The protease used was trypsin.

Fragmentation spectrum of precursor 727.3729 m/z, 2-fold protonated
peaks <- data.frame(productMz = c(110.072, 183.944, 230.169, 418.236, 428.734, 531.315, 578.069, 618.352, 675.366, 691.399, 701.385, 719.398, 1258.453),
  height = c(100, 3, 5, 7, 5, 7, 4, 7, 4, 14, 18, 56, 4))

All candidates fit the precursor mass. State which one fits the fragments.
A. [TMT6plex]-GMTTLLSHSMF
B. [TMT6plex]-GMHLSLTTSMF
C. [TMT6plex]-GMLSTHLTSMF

C, sequence [TMT6plex]-GMLSTHLTSMF.

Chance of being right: 99%
Fragment matches: 110.072 (Imm-H), 230.169 (cleaved tag), 418.236 (b2), 428.734 (b6++), 531.315 (b3), 618.352 (b4), 701.385 (b5-H2O), 719.398 (b5)